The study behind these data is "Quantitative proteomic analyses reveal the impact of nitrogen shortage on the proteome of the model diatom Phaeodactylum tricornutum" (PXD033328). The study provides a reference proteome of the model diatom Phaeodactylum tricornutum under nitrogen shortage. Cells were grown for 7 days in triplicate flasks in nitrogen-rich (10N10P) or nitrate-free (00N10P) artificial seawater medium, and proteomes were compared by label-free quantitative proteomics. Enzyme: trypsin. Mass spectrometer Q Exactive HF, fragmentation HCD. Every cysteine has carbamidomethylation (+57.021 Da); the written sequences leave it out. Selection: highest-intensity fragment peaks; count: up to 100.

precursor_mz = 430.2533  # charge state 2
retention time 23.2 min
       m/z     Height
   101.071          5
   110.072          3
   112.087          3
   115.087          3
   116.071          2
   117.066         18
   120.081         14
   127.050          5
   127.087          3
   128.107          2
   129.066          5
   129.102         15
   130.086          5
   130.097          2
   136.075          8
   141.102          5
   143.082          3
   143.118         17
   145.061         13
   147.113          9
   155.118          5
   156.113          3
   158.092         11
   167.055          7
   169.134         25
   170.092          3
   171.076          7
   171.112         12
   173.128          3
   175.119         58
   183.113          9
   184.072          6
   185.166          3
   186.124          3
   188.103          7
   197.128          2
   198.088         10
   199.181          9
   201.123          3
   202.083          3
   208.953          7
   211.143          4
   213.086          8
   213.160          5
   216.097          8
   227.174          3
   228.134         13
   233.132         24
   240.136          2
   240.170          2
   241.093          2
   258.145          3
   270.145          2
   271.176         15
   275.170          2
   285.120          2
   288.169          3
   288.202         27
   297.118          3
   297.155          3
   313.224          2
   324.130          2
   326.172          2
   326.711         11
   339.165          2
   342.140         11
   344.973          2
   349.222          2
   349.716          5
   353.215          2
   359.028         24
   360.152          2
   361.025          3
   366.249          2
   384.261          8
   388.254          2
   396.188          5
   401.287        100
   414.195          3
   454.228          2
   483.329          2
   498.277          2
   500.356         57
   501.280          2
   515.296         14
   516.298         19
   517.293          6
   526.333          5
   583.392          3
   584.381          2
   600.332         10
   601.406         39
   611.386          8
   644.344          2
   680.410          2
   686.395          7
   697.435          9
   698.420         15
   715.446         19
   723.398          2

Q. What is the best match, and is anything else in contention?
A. GSNTVLLR
Probability correct: 99%

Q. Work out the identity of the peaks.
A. 175.119 (y1), 288.202 (y2), 401.287 (y3), 500.356 (y4), 601.406 (y5), 715.446 (y6), 145.061 (b2), 360.152 (b4), 158.092 (y1-NH3), 271.176 (y2-NH3), 384.261 (y3-NH3), 483.329 (y4-NH3), 583.392 (y5-H2O), 584.381 (y5-NH3), 697.435 (y6-H2O), 698.420 (y6-NH3), 349.222 (y6-H2O(2+)), 349.716 (y6-NH3(2+)), 127.050 (b2-H2O), 241.093 (b3-H2O), 342.140 (b4-H2O), 117.066 (a2), 173.128 (internal TV-CO), 183.113 (internal TV-H2O), 184.072 (internal SN-H2O), 185.166 (internal VL-CO), 188.103 (internal NT-CO), 198.088 (internal NT-H2O), 199.181 (internal LL-CO), 201.123 (internal TV), 202.083 (internal SN), 213.160 (internal VL), 216.097 (internal NT), 227.174 (internal LL), 112.087 (imm. R-NH3)

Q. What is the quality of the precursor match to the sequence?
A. The expected m/z is 430.2534, making the error -0.3 ppm.

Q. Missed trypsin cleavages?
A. None.